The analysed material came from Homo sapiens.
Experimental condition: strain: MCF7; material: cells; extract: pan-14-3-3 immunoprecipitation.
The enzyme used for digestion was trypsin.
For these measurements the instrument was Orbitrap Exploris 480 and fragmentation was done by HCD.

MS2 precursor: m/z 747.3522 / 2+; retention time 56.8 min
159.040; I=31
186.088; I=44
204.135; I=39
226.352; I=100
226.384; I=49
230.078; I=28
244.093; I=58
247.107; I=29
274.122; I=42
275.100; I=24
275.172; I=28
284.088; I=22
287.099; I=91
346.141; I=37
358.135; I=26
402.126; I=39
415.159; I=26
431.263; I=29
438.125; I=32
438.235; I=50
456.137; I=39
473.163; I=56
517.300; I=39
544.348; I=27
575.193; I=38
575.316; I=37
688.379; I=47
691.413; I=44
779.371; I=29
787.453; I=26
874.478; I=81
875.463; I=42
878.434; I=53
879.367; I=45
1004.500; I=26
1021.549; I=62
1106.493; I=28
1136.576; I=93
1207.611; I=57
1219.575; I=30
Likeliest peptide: [+43.0058]-DQADFSVLHYAGK (85%)
PTMs: carbamylation on the N-terminus
Calculated mass: 1492.6947 Da
Mass error: -3.2 ppm
Cleavages seen: 10 of 12
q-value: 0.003
Protein: Myosin-14 (MYH14, Q7Z406)
Species: Homo sapiens
Precursor neutral mass: 1492.690 Da
Stretches of unproven order: L8-H9, G12-K13
Interpreted peaks:
1136.576: y10+
287.099: b2+
874.478: y8+
1021.549: y9+
1207.611: y11+
473.163: b4+
438.235: y4+
688.379: y6+
456.137: b4-NH3+
204.135: y2+
159.040: b1+
275.172: y3+
787.453: y7+
358.135: b3+